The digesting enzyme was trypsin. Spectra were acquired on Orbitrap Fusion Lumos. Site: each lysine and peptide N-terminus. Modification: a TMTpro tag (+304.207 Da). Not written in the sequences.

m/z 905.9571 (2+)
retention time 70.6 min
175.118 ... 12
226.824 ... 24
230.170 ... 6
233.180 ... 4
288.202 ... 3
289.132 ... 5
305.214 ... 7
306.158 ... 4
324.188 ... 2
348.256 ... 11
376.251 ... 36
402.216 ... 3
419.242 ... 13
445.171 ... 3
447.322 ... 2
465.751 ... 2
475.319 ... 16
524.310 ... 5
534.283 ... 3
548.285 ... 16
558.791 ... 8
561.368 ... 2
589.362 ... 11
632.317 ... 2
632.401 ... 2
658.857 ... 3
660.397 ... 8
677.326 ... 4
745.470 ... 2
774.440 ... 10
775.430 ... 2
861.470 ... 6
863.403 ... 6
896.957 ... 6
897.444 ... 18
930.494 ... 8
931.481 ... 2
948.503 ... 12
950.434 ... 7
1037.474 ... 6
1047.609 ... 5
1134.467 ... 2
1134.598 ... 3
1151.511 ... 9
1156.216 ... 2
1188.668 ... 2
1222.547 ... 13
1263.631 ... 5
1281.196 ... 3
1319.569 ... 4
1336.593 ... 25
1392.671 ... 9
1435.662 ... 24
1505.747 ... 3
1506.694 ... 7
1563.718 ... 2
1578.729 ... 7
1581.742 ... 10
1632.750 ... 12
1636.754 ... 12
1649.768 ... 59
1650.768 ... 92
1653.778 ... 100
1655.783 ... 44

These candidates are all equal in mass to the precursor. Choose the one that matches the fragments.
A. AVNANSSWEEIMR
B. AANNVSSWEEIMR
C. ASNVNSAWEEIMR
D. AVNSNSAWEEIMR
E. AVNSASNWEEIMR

A fits best.

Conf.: 0.99
Fragment matches:
175.12  y1
306.16  y2
419.24  y3
548.29  y4
677.33  y5
863.40  y6
950.43  y7
1037.47  y8
1151.51  y9
1222.55  y10
1336.59  y11
1435.66  y12
376.25  b1
475.32  b2
589.36  b3
660.40  b4
774.44  b5
861.47  b6
948.50  b7
1263.63  b9
1392.67  b10
1505.75  b11
289.13  y2-NH3
402.22  y3-NH3
1319.57  y11-NH3
930.49  b7-H2O
931.48  b7-NH3
348.26  a1
447.32  a2
561.37  a3
632.40  a4
896.96  p-H2O(2+)
897.44  p-NH3(2+)
445.17  int. WEE
305.21  whole tag